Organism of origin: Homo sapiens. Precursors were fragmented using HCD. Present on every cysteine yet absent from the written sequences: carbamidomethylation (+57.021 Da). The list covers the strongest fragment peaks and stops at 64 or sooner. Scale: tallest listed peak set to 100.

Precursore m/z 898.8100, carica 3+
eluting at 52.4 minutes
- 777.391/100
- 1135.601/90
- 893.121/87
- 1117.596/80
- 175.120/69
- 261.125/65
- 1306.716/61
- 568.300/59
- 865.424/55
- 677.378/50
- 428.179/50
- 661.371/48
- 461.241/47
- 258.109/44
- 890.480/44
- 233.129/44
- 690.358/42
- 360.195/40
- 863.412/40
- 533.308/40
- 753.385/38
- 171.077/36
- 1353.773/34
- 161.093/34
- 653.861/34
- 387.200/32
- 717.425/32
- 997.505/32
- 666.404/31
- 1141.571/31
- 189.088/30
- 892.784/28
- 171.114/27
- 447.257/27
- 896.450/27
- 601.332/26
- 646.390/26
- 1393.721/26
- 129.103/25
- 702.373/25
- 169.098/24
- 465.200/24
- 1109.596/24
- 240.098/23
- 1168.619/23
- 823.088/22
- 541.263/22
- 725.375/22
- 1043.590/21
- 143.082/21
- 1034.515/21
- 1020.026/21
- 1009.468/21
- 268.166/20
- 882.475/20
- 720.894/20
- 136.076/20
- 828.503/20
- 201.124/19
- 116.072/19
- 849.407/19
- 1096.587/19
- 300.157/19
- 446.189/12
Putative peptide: PYVTPGSVLGGTATSPIVDTDHQLLR
Certainty: 90%
Modifications: none; Formula: C119H192N32O39; Theoretical neutral mass: 2693.4024 Da; Precursor mass error: +2.1 ppm; Intensity explained: 29%; Species: Homo sapiens; Neutral mass: 2693.408 Da; Order not fixed by the main ion series: P1-Y2, P5-S15, P16-I17, T20-D21, H22-L25
Ions assigned: 175.120: y1, 666.404: y5, 882.475: y7, 997.505: y8, 1096.587: y9, 1306.716: y11, 653.861: y11++, 1117.596: y22++, 261.125: b2, 360.195: b3, 461.241: b4, 233.129: a2, 893.121: parent-NH3+++, 136.076: Imm-Y